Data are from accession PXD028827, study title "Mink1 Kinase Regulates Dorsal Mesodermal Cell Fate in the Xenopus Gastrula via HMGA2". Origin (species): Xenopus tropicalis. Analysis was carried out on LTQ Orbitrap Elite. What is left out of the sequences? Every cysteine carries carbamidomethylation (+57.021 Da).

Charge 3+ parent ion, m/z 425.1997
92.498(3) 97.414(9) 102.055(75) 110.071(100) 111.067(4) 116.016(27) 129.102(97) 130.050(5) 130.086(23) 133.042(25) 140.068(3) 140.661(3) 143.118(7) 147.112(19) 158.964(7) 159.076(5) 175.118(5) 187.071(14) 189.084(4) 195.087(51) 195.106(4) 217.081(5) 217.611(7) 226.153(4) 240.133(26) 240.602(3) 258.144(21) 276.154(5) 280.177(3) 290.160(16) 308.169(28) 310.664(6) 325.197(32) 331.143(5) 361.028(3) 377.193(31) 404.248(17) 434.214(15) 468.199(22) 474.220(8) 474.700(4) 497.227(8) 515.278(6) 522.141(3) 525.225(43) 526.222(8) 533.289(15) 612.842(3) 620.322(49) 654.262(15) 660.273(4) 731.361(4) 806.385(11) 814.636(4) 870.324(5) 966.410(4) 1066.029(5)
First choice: HGLCGESEKEK
Estimated confidence: secure, 99%
Alternative assignments: none found
Modifications: only the fixed ones
Calculated mass: 1272.5769 Da
Precursor mass error: +0.3 ppm
Residues the ladder does not order: H1-G2
Assigned peaks: 110.071 imm H | 129.102 y1-H2O | 102.055 imm E | 195.087 b2 | 620.322 y5 | 525.225 b5 | 308.169 b3 | 133.042 imm C(cam) | 130.086 y1-NH3 | 468.199 b4 | 258.144 y2-H2O | 147.112 y1 | 404.248 y3 | 290.160 b3-H2O | 654.262 b6 | 533.289 y4 | 187.071 int(GE) | 806.385 y7 | 497.227 a5 | 474.220 int(ESEK) | 526.222 b5 iso1 | 515.278 y4-H2O | 310.664 y5^2 | 159.076 int(GE-CO) | 331.143 int(GLC) | 217.081 int(ES) | 276.154 y2 | 966.410 y8 | 731.361 y6-H2O | 189.084 int(ES-CO) | 474.700 y8-H2O^2 | 280.177 a3